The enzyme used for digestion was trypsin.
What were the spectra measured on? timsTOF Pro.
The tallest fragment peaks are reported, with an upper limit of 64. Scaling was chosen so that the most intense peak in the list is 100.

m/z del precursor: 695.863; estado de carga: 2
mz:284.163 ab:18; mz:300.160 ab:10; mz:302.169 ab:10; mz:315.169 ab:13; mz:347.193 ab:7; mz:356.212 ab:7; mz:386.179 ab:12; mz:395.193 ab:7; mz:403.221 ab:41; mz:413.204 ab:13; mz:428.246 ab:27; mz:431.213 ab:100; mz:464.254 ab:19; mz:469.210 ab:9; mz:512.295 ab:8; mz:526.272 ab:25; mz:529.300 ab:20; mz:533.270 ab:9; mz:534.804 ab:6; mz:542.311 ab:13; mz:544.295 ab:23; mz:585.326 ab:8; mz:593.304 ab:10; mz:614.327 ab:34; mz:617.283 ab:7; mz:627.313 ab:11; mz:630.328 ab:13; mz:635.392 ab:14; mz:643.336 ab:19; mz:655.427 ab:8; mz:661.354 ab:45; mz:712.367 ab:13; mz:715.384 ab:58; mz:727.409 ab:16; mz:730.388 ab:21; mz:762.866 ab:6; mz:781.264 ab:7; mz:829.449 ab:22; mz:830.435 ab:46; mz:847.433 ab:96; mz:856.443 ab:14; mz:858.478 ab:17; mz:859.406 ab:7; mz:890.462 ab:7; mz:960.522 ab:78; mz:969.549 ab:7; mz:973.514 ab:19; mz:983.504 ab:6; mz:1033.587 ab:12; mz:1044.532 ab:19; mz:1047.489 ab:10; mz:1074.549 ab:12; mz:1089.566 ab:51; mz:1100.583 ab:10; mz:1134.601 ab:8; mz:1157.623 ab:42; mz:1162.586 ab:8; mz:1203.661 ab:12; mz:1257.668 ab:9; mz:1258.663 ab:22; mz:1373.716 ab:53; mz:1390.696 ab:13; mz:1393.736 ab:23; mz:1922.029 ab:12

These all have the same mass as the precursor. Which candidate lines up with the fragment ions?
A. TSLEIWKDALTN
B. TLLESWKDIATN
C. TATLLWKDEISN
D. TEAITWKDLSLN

Option A, TSLEIWKDALTN. Totals of matched b and y ions: 14 for A, 8 for B, 1 for C and 2 for D.

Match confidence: 99%
Assigned peaks: 431.213 [b4], 847.433 [y7], 960.522 [y8], 1089.566 [y9], 661.354 [y6], 1157.623 [b10], 403.221 [a4], 544.295 [b5], 1258.663 [b11], 730.388 [b6], 1044.532 [b9], 973.514 [b8], 643.336 [y6-H2O], 284.163 [b3-H2O], 858.478 [b7], 413.204 [b4-H2O], 712.367 [b6-H2O], 315.169 [int(KDA)], 302.169 [b3], 593.304 [y10-NH3^2], 347.193 [y3]